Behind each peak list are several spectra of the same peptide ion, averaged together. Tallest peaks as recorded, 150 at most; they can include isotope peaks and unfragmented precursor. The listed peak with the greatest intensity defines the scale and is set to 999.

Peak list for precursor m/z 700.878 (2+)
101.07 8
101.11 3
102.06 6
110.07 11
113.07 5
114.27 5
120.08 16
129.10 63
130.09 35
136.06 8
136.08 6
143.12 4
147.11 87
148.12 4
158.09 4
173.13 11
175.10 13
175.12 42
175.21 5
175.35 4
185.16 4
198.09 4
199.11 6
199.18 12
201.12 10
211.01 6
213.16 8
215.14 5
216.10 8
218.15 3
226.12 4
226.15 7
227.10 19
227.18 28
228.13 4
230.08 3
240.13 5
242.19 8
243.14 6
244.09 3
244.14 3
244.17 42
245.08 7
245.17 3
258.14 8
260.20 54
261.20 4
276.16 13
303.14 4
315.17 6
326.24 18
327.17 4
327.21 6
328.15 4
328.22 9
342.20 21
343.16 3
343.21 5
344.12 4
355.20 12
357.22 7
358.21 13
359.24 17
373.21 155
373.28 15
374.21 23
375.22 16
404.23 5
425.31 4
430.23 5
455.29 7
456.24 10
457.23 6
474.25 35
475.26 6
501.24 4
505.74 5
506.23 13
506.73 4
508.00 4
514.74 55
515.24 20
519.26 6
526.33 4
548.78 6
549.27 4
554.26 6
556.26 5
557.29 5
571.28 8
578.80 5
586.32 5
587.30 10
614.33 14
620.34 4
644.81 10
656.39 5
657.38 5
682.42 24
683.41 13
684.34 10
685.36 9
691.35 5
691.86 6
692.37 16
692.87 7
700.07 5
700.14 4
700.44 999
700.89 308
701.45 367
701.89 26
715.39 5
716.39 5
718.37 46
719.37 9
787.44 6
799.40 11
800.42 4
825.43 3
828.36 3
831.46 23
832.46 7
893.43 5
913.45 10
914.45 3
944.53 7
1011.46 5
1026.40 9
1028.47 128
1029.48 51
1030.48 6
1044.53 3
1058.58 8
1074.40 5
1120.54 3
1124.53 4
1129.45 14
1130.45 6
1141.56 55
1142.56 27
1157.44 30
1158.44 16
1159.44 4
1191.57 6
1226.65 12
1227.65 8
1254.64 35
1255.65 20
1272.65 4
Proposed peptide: SLRQEANNDILK
Conf.: 99%
Chemical formula: C58H101N19O21
Monoisotopic mass: 1399.7419 Da
Explained intensity: 32%
Backbone bonds with an ion: 9 of 11
From protein: UPF0325 protein YaeH (yaeH, P62768)
Residues: 20-31
Organism: Escherichia coli
Marked peaks:
p++: 700.89
b9: 1028.47
y1: 147.11
y1-H2O: 129.10
b10: 1141.56
b9++: 514.74
y2: 260.20
b9 isotope: 1029.48
b11: 1254.64
y1-NH3: 130.09
b10 isotope: 1142.56
int. DIL: 342.20
b11 isotope: 1255.65
b9++ isotope: 515.24
y3: 373.28
b5: 614.33
b9-NH3++: 506.23
a11: 1226.65
b7: 799.40
a2: 173.13
b8: 913.45
b2: 201.12
int. NDIL: 456.24
b6: 685.36
b10++: 571.28
imm Q: 101.07
y2-H2O: 242.19
a11 isotope: 1227.65
b3: 357.22
imm E: 102.06
b9 2nd isotope: 1030.48
b8++: 457.23
y7: 787.44
int. DIL isotope: 343.21
b9-H2O++: 505.74
b9-NH3++ isotope: 506.73
y2 isotope: 261.20
int. NND: 344.12
y1 isotope: 148.12
b10-NH3: 1124.53
b7 isotope: 800.42
y9: 1044.53
b8 isotope: 914.45
imm K: 101.11
int. NDI: 343.16

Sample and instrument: This one is from Escherichia coli. Which fragmentation method? HCD.